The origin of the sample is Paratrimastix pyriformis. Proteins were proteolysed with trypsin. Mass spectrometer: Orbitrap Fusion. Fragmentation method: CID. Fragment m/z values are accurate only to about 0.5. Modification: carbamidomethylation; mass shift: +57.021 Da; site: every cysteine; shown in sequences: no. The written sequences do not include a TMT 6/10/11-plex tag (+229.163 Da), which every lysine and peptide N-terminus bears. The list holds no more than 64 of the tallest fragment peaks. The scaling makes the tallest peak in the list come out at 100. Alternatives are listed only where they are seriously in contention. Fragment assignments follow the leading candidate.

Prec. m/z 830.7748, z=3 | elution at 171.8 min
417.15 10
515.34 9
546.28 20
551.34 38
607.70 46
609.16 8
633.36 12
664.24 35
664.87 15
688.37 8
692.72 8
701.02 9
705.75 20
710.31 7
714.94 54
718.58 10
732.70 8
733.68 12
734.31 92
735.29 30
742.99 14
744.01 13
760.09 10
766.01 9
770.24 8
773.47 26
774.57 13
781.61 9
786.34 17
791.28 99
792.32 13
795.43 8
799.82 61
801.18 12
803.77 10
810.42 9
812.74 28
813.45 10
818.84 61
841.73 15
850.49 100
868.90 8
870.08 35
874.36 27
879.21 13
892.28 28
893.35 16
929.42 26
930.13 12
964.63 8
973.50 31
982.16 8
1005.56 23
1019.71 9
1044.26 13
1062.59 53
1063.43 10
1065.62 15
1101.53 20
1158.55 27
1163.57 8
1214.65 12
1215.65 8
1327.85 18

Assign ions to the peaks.
y3 +ELR (417.15); y4 +E (546.28); y5 +S (633.36); y6 +T (734.31); y7 +G (791.28); y8 +T (892.28); y9 +I (1005.56); y10 +G (1062.59); y11 +T (1163.57); b6 (688.37); b7 +W (874.36); b8 +V (973.50); b10 +GA (1101.53); b10^2 (551.34); b11 +L (1214.65); b11^2 (607.70); b12 +L (1327.85); b12^2 (664.24); b13^2 +T (714.94); b15^2 +GI (799.82); b16^2 +T (850.49); b17^2 +G (879.21); b18^2 +T (929.42); b22^2 (1158.55); b17-18^2 (870.08); y6 isotope (735.29); y7 isotope (792.32); y8 isotope (893.35); y10 isotope (1063.43); b11 isotope (1215.65)

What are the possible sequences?
AGDASGWVGALLTGITGTSEELR (confident)

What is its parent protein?
RRM domain-containing protein (PAPYR_10879, A0ABQ8U8U7), residues 437 to 459.

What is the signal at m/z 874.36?
m/z 874.36: b7, the first 7 residues (AGDASGW), charge 1+.

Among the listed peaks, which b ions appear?
b6, b7, b8, b10, b11, b12, b13, b15, b16, b17, b18 and b22.